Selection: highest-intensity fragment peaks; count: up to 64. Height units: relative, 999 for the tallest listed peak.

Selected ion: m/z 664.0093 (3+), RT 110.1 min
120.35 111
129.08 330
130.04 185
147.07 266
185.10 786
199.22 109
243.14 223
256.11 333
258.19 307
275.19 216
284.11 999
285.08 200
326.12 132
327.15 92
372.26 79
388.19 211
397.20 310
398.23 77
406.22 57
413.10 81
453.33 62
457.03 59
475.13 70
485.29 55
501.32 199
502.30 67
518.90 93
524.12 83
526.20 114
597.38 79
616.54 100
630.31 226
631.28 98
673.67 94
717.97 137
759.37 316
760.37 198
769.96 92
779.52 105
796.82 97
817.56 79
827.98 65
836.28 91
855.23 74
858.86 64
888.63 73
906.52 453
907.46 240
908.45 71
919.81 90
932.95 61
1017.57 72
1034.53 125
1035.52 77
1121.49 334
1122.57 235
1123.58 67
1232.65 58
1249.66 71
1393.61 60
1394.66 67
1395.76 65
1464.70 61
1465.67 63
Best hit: (+42.01)-AAVLEAGSQSQFEELLQK
Conf.: 0.99
Calculated monoisotopic mass: 1989.0055 Da
Precursor error: +0.3 ppm
Share of listed intensity explained: 71%
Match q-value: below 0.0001
Precursor neutral mass: 1989.006 Da
Order not fixed by the main ion series: A1-A2, G7-S8
Peak labels:
147.07,y1
275.19,y2
388.19,y3
501.32,y4
630.31,y5
759.37,y6
906.52,y7
1034.53,y8
1121.49,y9
1249.66,y10
1393.61,y12
1464.70,y13
185.10,b2
284.11,b3
397.20,b4
199.22,b4²⁺
526.20,b5
597.38,b6
858.86,b16²⁺
129.08,y1-H2O
258.19,y2-NH3
1017.57,y8-NH3
1232.65,y10-NH3
256.11,a3
616.54,b12²⁺ or y10-H2O²⁺
398.23,b4+i
502.30,y4+i
631.28,y5+i
760.37,y6+i
907.46,y7+i
1035.52,y8+i
1122.57,y9+i
1465.67,y13+i

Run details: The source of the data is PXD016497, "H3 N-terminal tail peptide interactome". The biological source of the sample is Xenopus laevis. The sample: material: egg extract; extract: biotinylated H3.3 N-terminal tail peptide pull-down, streptavidin beads. Proteins were proteolysed with trypsin. Instrument: Orbitrap Fusion, HCD. Fragments were measured at unit resolution, so match them within 0.5 m/z.